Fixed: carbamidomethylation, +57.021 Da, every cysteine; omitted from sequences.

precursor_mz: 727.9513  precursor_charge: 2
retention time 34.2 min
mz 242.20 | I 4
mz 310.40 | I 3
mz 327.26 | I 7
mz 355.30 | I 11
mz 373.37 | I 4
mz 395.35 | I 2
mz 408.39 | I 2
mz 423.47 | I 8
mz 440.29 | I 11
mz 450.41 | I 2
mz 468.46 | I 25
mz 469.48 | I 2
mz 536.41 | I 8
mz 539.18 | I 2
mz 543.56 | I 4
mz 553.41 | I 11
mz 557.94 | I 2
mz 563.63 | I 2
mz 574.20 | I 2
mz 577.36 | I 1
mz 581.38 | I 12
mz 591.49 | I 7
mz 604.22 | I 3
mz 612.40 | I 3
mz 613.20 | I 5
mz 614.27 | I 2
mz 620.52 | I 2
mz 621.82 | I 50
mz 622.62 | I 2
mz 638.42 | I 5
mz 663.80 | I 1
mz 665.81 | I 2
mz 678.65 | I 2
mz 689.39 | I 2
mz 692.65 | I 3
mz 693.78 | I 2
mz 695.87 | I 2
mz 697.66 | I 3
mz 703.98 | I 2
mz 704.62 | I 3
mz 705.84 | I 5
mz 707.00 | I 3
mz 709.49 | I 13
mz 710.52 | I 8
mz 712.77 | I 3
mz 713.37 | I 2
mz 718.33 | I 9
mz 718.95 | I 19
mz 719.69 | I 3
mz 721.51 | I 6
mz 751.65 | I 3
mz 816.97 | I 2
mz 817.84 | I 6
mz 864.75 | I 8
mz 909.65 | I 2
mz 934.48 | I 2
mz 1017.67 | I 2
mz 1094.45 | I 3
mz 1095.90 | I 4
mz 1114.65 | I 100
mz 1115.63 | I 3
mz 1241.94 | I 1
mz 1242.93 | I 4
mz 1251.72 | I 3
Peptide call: VIKPTVLIGSSGVGK (almost certain)
Mods: none
Molecular formula: C66H119N17O19
Error: +0.8 ppm
Intensity explained: 49%
Cleavages seen: 9 of 14
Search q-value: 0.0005
Explained peaks: 557.94 y12^2 | 591.49 y7 | 621.82 y13^2 | 638.42 b6 | 678.65 y14^2 | 704.62 y8 | 718.95 p-H2O^2 | 751.65 b7 | 864.75 b8 | 1017.67 y11 | 1095.90 b11 | 1114.65 y12 | 1115.63 y12+i | 1242.93 y13 | 1251.72 b13

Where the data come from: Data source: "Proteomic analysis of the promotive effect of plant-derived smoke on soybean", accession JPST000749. Sample conditions: organism: Glycine max (soybean). The digest was prepared with trypsin. The peptides were measured on LTQ Orbitrap. Fragment masses are of low resolution, good to about 0.5 m/z.